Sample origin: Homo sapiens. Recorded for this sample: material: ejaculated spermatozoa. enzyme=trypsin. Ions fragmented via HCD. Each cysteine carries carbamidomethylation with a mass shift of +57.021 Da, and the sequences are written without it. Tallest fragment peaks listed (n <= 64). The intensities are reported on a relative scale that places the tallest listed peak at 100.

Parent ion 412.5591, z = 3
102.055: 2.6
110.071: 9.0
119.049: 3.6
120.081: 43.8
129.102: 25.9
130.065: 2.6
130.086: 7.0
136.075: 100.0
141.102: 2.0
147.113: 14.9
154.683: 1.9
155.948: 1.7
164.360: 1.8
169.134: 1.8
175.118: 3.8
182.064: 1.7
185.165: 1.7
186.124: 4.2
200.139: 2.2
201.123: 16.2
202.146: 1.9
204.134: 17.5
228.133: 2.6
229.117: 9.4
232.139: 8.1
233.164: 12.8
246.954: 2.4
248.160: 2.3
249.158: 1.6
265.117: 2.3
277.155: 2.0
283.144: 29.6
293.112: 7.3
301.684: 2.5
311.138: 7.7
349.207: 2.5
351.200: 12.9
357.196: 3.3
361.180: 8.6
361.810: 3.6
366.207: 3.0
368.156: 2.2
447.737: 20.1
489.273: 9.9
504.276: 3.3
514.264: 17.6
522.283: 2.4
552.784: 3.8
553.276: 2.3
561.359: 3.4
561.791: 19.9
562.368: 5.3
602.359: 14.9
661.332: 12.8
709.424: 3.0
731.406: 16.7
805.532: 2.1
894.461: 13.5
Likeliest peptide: LN(deam)LYELKEGR
Assignment confidence: near certain
Modifications: deamidation on N2
Formula: C55H90N14O18
Share of listed intensity explained: 50%
Backbone bonds with an ion: 9 of 9
What each peak is: 175.118 -> y(1), 232.139 -> y(2), 361.180 -> y(3), 489.273 -> y(4), 602.359 -> y(5), 301.684 -> y(5)^2+, 731.406 -> y(6), 366.207 -> y(6)^2+, 894.461 -> y(7), 447.737 -> y(7)^2+, 504.276 -> y(8)^2+, 561.791 -> y(9)^2+, 229.117 -> b(2), 357.196 -> y(6)-H2O^2+, 552.784 -> y(9)-H2O^2+, 553.276 -> y(9)-NH3^2+, 201.123 -> a(2), 249.158 -> int. LY-CO, 265.117 -> int. YE-CO, 277.155 -> int. LY, 293.112 -> int. YE, 102.055 -> imm. E, 136.075 -> imm. Y